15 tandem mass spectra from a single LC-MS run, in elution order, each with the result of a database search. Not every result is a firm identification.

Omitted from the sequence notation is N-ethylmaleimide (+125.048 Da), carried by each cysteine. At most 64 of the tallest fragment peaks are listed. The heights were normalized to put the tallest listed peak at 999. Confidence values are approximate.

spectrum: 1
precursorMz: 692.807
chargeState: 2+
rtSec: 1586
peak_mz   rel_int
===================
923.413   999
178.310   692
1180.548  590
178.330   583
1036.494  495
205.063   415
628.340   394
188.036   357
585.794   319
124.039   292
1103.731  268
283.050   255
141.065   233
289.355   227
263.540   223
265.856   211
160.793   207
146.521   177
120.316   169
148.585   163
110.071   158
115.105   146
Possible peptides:
- GM(ox)GSIDAM(ox)DAGTVK	60%
- something else	40%
Explained peaks:
y9 923.41
y10 1036.49
y12 1180.55
b2 205.06
b2-CH4SO 141.07

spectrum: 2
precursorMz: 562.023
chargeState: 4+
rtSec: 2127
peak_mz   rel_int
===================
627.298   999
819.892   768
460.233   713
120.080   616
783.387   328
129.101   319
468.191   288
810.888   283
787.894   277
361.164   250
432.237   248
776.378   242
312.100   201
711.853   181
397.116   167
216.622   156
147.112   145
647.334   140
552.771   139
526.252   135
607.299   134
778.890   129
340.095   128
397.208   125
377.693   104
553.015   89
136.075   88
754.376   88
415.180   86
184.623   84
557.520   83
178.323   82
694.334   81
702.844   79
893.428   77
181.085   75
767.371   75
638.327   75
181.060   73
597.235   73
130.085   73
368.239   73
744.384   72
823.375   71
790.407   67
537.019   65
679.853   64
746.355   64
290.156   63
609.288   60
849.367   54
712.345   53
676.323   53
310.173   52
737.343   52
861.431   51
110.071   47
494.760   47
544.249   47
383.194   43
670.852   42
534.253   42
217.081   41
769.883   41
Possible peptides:
- RGM(ox)VFSEEQRPGTPM(ox)YTVK	90%
Modified residues: oxidation on M3 and oxidation on M15
Molecular formula: C96H153N27O31S2
Backbone bonds with an ion: 8 of 18
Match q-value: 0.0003
Explained peaks:
y1 147.11
y6 754.38
y6^2+ 377.69
y11^2+ 647.33
y12^2+ 711.85
y13^2+ 776.38
y14^2+ 819.89
y15^2+ 893.43
b3 361.16
b3^2+ 181.09
b4 460.23
b5 607.30
b6 694.33
b7 823.38
b13^2+ 746.36
y1-H2O 129.10
y1-NH3 130.09
y6-NH3 737.34
y11-H2O^2+ 638.33
y12-CH4SO^2+ 679.85
y12-H2O^2+ 702.84
y13-H2O^2+ 767.37
y14-CH4SO^2+ 787.89
y14-H2O^2+ 810.89
y15-CH4SO^2+ 861.43
b6-H2O 676.32
a4 432.24
precursor-H2O^4+ 557.52
internal SE 217.08
immonium F 120.08
immonium Y 136.08

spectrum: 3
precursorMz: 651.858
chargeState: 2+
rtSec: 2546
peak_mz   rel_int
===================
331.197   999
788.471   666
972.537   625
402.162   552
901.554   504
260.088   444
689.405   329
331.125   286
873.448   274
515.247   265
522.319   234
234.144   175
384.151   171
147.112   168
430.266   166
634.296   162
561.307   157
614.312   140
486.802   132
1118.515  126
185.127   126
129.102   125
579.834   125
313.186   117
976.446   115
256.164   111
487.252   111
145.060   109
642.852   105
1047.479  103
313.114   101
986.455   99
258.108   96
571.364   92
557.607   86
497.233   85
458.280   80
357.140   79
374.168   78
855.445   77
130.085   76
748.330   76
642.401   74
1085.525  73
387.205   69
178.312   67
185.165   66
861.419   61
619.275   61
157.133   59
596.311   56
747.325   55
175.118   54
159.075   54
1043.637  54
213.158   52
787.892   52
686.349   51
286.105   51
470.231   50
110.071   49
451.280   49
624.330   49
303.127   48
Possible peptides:
- SGDAAIVKMVPSK	99%
Modified residues: none
Molecular formula: C56H99N15O18S
Backbone bonds with an ion: 11 of 12
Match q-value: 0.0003
Explained peaks:
y1 147.11
y2 234.14
y3 331.20
y4 430.27
y5 561.31
y6 689.41
y7 788.47
y8 901.55
y8^2+ 451.28
y9^2+ 486.80
y10 1043.64
y10^2+ 522.32
y11^2+ 579.83
b2 145.06
b3 260.09
b4 331.13
b5 402.16
b6 515.25
b7 614.31
b9 873.45
y1-H2O 129.10
y1-NH3 130.09
y3-H2O 313.19
b4-H2O 313.11
b5-H2O 384.15
b6-H2O 497.23
b7-H2O 596.31
b9-H2O 855.45
a4 303.13
a5 374.17
a6 487.25
precursor-H2O^2+ 642.85
internal AI-CO 157.13
internal AI 185.13
internal IV-CO 185.17
internal IV 213.16
internal AAI 256.16
internal DAA 258.11
internal VKMV 458.28

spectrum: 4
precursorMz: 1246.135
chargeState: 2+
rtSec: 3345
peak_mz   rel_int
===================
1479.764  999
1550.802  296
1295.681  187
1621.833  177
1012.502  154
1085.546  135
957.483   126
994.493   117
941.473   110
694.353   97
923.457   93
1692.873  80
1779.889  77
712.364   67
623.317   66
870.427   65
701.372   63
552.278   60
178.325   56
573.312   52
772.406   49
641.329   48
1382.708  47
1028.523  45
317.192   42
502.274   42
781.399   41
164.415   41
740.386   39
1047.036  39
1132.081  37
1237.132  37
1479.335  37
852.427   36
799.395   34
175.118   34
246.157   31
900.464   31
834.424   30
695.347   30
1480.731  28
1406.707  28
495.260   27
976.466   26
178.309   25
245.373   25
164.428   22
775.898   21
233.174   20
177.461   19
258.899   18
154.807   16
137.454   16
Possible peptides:
- EVGLGGGAASAAAPSPLGAGGAAGAAGQAAR	99%
Modified residues: none
Molecular formula: C103H171N35O37
Backbone bonds with an ion: 21 of 30
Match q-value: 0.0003
From protein: Ethanolaminephosphotransferase (AAT19DRAFT_11351, A0A2S9ZWJ0)
Residues: 501-531
Organism: Rhodotorula toruloides
Explained peaks:
y1 175.12
y2 246.16
y3 317.19
y5 502.27
y6 573.31
y8 701.37
y9 772.41
y11 900.46
y12 957.48
y13 1028.52
y14 1085.55
y16 1295.68
y17 1382.71
y18 1479.76
y18^2+ 740.39
y19 1550.80
y19^2+ 775.90
y20 1621.83
y21 1692.87
y22 1779.89
y27^2+ 1047.04
y29^2+ 1132.08
b8 641.33
b9 712.36
b10 799.40
b11 870.43
b12 941.47
b13 1012.50
b17 1406.71
b6-H2O 495.26
b7-H2O 552.28
b8-H2O 623.32
b9-H2O 694.35
b11-H2O 852.43
b12-H2O 923.46
b13-H2O 994.49
precursor-H2O^2+ 1237.13

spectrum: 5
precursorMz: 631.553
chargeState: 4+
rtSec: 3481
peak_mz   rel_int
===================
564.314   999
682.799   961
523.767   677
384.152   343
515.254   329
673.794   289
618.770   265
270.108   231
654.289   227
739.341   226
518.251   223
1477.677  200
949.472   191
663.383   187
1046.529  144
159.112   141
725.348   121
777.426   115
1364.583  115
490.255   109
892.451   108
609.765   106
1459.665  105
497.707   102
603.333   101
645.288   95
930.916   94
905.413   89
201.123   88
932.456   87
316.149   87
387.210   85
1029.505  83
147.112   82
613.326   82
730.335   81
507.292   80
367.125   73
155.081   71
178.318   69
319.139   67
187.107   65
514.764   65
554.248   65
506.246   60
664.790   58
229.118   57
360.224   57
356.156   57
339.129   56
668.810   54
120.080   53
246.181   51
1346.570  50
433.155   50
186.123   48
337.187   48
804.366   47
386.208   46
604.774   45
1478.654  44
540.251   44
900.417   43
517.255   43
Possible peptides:
- SVEM(ox)HHEQLEAGLPGDNVGFNVK	99%
Modified residues: oxidation on M4
Molecular formula: C108H167N31O37S
Backbone bonds with an ion: 17 of 22
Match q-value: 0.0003
Explained peaks:
y1 147.11
y2 246.18
y3 360.22
y4 507.29
y5 564.31
y6 663.38
y7 777.43
y8 892.45
y9 949.47
y10 1046.53
y10^2+ 523.77
b2 187.11
b3 316.15
b8^2+ 497.71
b9^2+ 554.25
b10^2+ 618.77
b11^2+ 654.29
b12 1364.58
b12^2+ 682.80
b13 1477.68
b13^2+ 739.34
b17^2+ 930.92
y9-NH3 932.46
y10-NH3 1029.51
y10-H2O^2+ 514.76
y10-NH3^2+ 515.25
b10-H2O^2+ 609.77
b11-H2O^2+ 645.29
b12-H2O 1346.57
b12-H2O^2+ 673.79
b13-H2O 1459.67
b13-H2O^2+ 730.34
a2 159.11
internal PG 155.08
internal VE-CO 201.12
internal VE 229.12
internal PGD 270.11
internal GFN 319.14
internal PGDN 384.15
immonium F 120.08

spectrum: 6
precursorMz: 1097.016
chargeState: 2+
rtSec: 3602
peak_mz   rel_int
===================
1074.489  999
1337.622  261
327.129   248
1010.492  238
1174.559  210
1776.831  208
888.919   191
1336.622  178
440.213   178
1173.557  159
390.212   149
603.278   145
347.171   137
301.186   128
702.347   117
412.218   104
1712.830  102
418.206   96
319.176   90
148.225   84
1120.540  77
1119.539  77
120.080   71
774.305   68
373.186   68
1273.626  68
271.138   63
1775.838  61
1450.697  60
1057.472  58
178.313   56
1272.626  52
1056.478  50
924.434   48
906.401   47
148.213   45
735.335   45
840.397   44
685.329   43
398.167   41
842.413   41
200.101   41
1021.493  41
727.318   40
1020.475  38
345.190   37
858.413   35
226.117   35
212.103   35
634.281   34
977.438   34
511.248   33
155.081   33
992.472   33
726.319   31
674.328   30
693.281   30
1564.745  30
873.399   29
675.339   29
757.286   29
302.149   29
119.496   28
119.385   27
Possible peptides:
- AGAFAPNDIYVPAGNTGM(ox)EPGK	99%
Modified residues: oxidation on M18
Molecular formula: C96H145N25O32S
Backbone bonds with an ion: 12 of 21
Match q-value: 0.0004
Explained peaks:
y3 301.19
y6 634.28
y7 735.34
y9 906.40
y10 977.44
y11 1074.49
y12 1173.56
y13 1336.62
y15 1564.75
y17 1775.84
b3 200.10
b4 347.17
b5 418.21
b10 1020.48
b11 1119.54
y4-H2O 412.22
y11-CH4SO 1010.49
y11-H2O 1056.48
y11-NH3 1057.47
y13-CH4SO 1272.63
b8-H2O 726.32
b8-NH3 727.32
b9-NH3 840.40
a4 319.18
a5 390.21
internal PG 155.08
internal PN 212.10
internal PAG 226.12
internal PND 327.13
internal APND 398.17
internal PNDI 440.21
internal PNDIY 603.28
internal PNDIYV 702.35
immonium F 120.08
b11 isotope 1120.54
y12 isotope 1174.56
y13-CH4SO isotope 1273.63
y13 isotope 1337.62

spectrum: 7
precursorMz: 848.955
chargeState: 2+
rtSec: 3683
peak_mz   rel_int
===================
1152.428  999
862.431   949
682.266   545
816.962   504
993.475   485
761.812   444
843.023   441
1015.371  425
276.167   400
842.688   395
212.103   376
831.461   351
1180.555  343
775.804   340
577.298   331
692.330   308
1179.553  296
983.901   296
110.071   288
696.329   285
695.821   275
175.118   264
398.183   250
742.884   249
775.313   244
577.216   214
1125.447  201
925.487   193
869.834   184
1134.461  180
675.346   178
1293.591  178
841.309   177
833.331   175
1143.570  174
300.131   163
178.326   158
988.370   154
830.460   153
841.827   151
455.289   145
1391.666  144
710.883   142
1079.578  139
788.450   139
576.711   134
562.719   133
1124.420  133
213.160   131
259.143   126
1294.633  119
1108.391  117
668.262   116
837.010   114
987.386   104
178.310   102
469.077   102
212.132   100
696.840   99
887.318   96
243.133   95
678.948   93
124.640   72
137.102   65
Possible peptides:
- LVLEVAM(ox)HLGENTVR	90%
Modified residues: oxidation on M7
Molecular formula: C73H125N21O23S
Backbone bonds with an ion: 7 of 14
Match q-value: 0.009
Explained peaks:
y1 175.12
y6 675.35
y8 925.49
y10 1143.57
y13^2+ 742.88
b2 213.16
b4 455.29
b10 1079.58
y13-CH4SO^2+ 710.88
precursor-CH4SO^2+ 816.96
immonium H 110.07
Likely interfering peptide: CSGCREEHPNWMGIDATETR, charge 3, m/z 848.02; its peaks: y2 276.17, y5 577.30, y8 862.43, y9 993.48, b7 1015.37, b8 1152.43, y10 1179.55, y11 1293.59

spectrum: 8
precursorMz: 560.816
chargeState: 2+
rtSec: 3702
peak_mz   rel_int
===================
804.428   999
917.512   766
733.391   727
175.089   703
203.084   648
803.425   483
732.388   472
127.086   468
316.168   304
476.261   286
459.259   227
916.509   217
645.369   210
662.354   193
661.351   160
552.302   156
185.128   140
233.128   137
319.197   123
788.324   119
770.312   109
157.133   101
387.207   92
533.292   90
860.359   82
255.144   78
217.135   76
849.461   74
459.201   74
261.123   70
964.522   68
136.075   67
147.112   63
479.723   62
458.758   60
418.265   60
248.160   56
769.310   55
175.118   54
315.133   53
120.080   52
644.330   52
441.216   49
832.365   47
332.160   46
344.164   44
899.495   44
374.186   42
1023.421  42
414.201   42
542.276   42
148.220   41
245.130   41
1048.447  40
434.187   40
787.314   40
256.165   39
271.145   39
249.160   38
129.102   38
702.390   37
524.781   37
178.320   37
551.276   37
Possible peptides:
- RFLIDGFPR	90%
Modified residues: none
Molecular formula: C53H81N15O12
Backbone bonds with an ion: 5 of 8
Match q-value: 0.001
Explained peaks:
y1 175.12
y4 476.26
y8 964.52
b5 645.37
b6 702.39
b7 849.46
y2-NH3 255.14
precursor-NH3^2+ 552.30
immonium F 120.08

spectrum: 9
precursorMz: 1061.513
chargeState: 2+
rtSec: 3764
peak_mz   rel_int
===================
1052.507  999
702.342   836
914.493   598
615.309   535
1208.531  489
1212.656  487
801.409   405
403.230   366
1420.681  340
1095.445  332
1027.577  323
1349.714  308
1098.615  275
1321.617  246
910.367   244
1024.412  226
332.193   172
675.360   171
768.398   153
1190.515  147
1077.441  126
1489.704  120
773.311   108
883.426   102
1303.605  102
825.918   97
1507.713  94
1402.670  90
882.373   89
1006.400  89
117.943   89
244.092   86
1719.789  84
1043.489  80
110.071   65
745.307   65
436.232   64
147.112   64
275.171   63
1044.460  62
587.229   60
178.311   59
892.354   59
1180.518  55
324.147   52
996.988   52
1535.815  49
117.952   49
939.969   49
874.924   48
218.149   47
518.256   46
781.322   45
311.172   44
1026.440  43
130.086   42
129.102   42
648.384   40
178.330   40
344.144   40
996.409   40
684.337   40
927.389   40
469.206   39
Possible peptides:
- ENIDDWHNAIIVSPDAGGAK	99%
Modified residues: none
Molecular formula: C92H140N26O32
Backbone bonds with an ion: 19 of 19
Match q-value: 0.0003
Explained peaks:
y1 147.11
y2 218.15
y3 275.17
y4 332.19
y5 403.23
y6 518.26
y7 615.31
y8 702.34
y9 801.41
y10 914.49
y11 1027.58
y12 1098.62
y13 1212.66
y14 1349.71
y14^2+ 675.36
y15^2+ 768.40
y16^2+ 825.92
y17^2+ 883.43
y18^2+ 939.97
y19^2+ 996.99
b2 244.09
b5 587.23
b6 773.31
b7 910.37
b8 1024.41
b9 1095.45
b10 1208.53
b11 1321.62
b12 1420.68
b13 1507.71
b15 1719.79
y1-H2O 129.10
y1-NH3 130.09
b7-H2O 892.35
b8-H2O 1006.40
b9-H2O 1077.44
b10-H2O 1190.52
b11-H2O 1303.61
b12-H2O 1402.67
b13-H2O 1489.70
a7 882.37
a8 996.41
precursor-H2O^2+ 1052.51
internal WH 324.15
internal IDD 344.14
internal HNAI 436.23
internal PDAGGA 469.21
immonium H 110.07

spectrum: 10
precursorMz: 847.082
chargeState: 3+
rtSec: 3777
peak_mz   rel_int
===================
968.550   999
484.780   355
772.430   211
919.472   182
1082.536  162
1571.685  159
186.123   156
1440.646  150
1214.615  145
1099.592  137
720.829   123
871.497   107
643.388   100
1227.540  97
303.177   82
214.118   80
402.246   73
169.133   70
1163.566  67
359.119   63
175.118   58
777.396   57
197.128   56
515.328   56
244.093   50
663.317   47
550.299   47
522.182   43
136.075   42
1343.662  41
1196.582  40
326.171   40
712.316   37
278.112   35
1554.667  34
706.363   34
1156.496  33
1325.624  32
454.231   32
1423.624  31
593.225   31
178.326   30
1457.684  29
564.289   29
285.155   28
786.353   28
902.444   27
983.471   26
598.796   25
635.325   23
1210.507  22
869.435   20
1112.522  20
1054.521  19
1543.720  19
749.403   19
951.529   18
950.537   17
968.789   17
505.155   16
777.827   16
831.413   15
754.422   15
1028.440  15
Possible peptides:
- NVAQNHLAAYNEDMPVEQLVQR	99%
Modified residues: none
Molecular formula: C108H171N33O36S
Backbone bonds with an ion: 16 of 21
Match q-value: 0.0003
Explained peaks:
y1 175.12
y2 303.18
y3 402.25
y4 515.33
y5 643.39
y6 772.43
y7 871.50
y8 968.55
y8^2+ 484.78
y9 1099.59
y9^2+ 550.30
y10 1214.62
y11 1343.66
y20^2+ 1163.57
b2 214.12
b3 285.16
b7 777.40
b9 919.47
b10 1082.54
b11 1196.58
b11^2+ 598.80
b12 1325.62
b12^2+ 663.32
b13 1440.65
b13^2+ 720.83
b14 1571.69
b14^2+ 786.35
y6-H2O 754.42
y8-H2O 950.54
y8-NH3 951.53
b8-NH3 831.41
b9-NH3 902.44
b13-NH3 1423.62
b13-NH3^2+ 712.32
b14-NH3 1554.67
b14-NH3^2+ 777.83
a2 186.12
a7 749.40
internal PV-CO 169.13
internal PV 197.13
internal NE 244.09
internal YN 278.11
internal PVE 326.17
internal NED 359.12
internal PVEQ 454.23
internal YNED 522.18
immonium Y 136.08

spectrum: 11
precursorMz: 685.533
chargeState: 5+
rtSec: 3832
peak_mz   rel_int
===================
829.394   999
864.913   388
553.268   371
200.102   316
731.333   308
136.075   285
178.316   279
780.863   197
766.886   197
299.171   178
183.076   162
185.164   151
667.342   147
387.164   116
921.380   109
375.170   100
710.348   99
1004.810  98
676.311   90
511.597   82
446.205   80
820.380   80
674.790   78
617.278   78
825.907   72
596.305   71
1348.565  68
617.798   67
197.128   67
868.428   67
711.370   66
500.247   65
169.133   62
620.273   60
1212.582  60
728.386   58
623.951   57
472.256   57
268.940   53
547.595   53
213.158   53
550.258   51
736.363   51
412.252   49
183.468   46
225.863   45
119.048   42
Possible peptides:
- AQVIVM(ox)NHPGQIGNGYAPVLDCHTAHIACK	90%
Modified residues: oxidation on M6
Molecular formula: C149H231N43O44S3
Backbone bonds with an ion: 14 of 29
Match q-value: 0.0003
Explained peaks:
y2 375.17
y3 446.21
y7 868.43
y9^2+ 617.28
y10 1348.57
y10^2+ 674.79
y11^2+ 731.33
y12^2+ 780.86
y13^2+ 829.39
y13^3+ 553.27
y14^2+ 864.91
y26^3+ 1004.81
b2 200.10
b3 299.17
b4 412.25
b11^2+ 596.31
b15^2+ 766.89
y13-H2O^2+ 820.38
b2-NH3 183.08
internal PV-CO 169.13
internal VI-CO 185.16
internal PV 197.13
internal VI 213.16
immonium Y 136.08

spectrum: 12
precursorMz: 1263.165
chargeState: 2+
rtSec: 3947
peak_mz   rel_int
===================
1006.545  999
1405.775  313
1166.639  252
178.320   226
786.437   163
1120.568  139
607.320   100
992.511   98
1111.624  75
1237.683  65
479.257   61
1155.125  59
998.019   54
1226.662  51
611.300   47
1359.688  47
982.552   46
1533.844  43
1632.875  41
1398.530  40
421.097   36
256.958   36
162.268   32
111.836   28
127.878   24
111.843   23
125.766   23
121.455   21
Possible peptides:
- TDSPLPPNAVQPAAPSPVPLTEAQK	90%
Modified residues: none
Molecular formula: C112H181N29O37
Backbone bonds with an ion: 11 of 24
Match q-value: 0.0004
From protein: BY PROTMAP: gi|472582287|gb|EMS19979.1| vacuolar amino acid transporter 4 [Rhodosporidium toruloides NP11] gi|647400192|emb|CDR45461.1| RHTO0S11e00452g1_1 [Rhodosporidium toruloides] (FGENESH: predicted gene_3.14, A0A0K3CAM6)
Residues: 70-94
Organism: Rhodotorula toruloides
Explained peaks:
y7 786.44
y9 982.55
y11 1166.64
y12 1237.68
y14 1405.78
y15 1533.84
y16 1632.88
y20^2+ 1006.55
y22^2+ 1111.62
y23^2+ 1155.13
b6 611.30
b10 992.51
b11 1120.57
b14 1359.69
y20-NH3^2+ 998.02
internal PPNAVQ 607.32

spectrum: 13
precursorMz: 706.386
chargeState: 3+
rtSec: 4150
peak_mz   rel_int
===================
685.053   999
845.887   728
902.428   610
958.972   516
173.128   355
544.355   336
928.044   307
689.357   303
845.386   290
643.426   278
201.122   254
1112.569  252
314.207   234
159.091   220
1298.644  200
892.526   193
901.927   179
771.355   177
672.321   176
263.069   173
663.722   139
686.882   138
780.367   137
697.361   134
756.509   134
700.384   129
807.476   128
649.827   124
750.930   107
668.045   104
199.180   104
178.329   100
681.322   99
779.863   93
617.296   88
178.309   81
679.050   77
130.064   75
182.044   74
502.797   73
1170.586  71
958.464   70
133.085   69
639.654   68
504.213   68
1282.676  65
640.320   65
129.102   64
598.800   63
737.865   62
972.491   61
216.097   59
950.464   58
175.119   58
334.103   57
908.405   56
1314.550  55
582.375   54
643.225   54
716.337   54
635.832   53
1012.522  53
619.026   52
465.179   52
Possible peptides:
- DM(ox)AGLLKPEAATM(ox)LVGALRK	90%
Modified residues: oxidation on M2 and oxidation on M13
Molecular formula: C91H161N25O28S2
Backbone bonds with an ion: 10 of 19
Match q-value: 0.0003
Explained peaks:
y5 544.36
y6 643.43
y7 756.51
y9^2+ 502.80
y13^2+ 686.88
y14^2+ 750.93
y15^2+ 807.48
y17^2+ 892.53
y18^2+ 928.04
y19^3+ 668.05
b2 263.07
b3 334.10
b5 504.21
b6 617.30
b13^2+ 681.32
b14^2+ 737.87
y1-H2O 129.10
b12-H2O^2+ 598.80
b13-H2O^2+ 672.32
precursor-CH4SO^3+ 685.05
precursor-H2O^3+ 700.38

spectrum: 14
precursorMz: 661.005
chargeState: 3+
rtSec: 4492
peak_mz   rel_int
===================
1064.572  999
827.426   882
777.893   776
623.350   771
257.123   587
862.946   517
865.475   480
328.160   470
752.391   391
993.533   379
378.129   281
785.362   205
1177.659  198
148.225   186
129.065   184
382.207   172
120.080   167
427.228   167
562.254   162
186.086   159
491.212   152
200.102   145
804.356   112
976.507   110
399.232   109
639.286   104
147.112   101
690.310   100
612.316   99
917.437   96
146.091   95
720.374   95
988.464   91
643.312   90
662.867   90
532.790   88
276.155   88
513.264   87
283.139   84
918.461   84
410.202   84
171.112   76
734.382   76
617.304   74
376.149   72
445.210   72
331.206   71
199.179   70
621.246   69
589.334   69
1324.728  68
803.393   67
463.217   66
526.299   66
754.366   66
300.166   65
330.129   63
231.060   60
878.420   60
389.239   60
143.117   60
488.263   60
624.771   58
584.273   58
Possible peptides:
- AGQAVDDFIAQLEPHLEK	99%
Modified residues: none
Molecular formula: C88H137N23O29
Backbone bonds with an ion: 16 of 17
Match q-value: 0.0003
Explained peaks:
y1 147.11
y2 276.16
y3 389.24
y4 526.30
y5 623.35
y6 752.39
y7 865.48
y8 993.53
y9 1064.57
y9^2+ 532.79
y10 1177.66
y10^2+ 589.33
y11 1324.73
y11^2+ 662.87
y12^2+ 720.37
y13^2+ 777.89
y14^2+ 827.43
y15^2+ 862.95
b2 129.07
b3 257.12
b4 328.16
b5 427.23
b8 804.36
b9 917.44
b10 988.46
y6-H2O 734.38
y8-NH3 976.51
y8-H2O^2+ 488.26
y16-NH3^2+ 918.46
b5-NH3 410.20
a4 300.17
a5 399.23
internal AV-CO 143.12
internal AV 171.11
internal GQ 186.09
internal QA 200.10
internal DD 231.06
internal VDD 330.13
internal DDF 378.13
internal DDFI 491.21
immonium F 120.08

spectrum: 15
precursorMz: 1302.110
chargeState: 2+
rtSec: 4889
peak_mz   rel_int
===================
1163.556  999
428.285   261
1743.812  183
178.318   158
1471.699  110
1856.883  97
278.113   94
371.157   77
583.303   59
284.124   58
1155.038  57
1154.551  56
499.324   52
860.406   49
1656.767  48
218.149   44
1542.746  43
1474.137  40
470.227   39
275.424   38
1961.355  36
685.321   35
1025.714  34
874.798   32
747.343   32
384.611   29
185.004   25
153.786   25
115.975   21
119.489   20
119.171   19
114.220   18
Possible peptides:
- YNPADSVISNASCTTNCLAPLAK	90%
Modified residues: only the fixed ones
Molecular formula: C111H175N29O39S2
Backbone bonds with an ion: 9 of 22
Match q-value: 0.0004
Explained peaks:
y2 218.15
y4 428.29
y5 499.32
y12 1471.70
y13 1542.75
y14 1656.77
y15 1743.81
y16 1856.88
y21^2+ 1163.56
b2 278.11
b8 860.41
y21-H2O^2+ 1154.55
y21-NH3^2+ 1155.04
internal PAD 284.12
internal PADS 371.16
internal PADSV 470.23

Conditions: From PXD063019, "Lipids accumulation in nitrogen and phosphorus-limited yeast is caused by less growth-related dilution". Organisms in this study: Yarrowia lipolytica and Rhodotorula toruloides. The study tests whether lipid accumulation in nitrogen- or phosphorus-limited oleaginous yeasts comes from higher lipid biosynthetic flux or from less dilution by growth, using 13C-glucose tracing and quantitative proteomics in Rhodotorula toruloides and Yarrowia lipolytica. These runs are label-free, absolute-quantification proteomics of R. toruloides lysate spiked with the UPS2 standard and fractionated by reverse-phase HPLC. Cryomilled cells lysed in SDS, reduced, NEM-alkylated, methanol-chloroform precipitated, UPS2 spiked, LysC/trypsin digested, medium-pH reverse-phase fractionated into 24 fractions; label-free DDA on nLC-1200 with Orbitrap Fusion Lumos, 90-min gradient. Recorded for this sample: strain: IFO0880; material: cells; method: label-free data-dependent acquisition, Orbitrap Fusion Lumos. Proteins were cut into peptides with trypsin. Which fragmentation method? HCD.